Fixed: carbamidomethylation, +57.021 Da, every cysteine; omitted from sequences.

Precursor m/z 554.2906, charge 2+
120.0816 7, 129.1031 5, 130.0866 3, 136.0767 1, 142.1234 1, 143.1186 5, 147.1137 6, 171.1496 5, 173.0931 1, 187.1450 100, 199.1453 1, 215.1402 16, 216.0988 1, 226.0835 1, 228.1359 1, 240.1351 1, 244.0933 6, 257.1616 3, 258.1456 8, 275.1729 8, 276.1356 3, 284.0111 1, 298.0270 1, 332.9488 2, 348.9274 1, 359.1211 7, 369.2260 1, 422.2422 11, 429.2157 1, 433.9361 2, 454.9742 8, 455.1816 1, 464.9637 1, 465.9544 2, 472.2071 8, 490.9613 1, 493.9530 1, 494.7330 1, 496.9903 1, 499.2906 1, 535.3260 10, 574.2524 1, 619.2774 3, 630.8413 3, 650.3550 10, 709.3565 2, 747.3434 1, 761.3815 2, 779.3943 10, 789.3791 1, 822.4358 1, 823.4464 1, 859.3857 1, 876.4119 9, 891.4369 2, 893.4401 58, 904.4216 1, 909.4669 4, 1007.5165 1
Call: TLNEDLFQK (prob. 0.99)
Elemental formula: C49H78N12O17 | Monoisotopic mass: 1106.5608 Da | Backbone bonds with an ion: 7 of 8 | Protein: Heat shock 70 kDa protein 13 (HSPA13, P48723) | Order not shown by the fragments: T1-L2
Matched peaks: 120.0816 imm. F, 129.1031 y1-H2O, 130.0866 y1-NH3, 147.1137 y1, 187.1450 a2, 215.1402 b2, 216.0988 internal NE-CO, 226.0835 internal NE-H2O, 228.1359 internal LN, 244.0933 internal NE, 257.1616 y2-H2O, 258.1456 y2-NH3, 275.1729 y2, 276.1356 internal FQ, 359.1211 internal NED, 422.2422 y3, 472.2071 internal LNED, 535.3260 y4, 650.3550 y5, 761.3815 y6-H2O, 779.3943 y6, 876.4119 y7-NH3, 893.4401 y7

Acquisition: The origin of the sample is Homo sapiens. Fragmentation technique: HCD.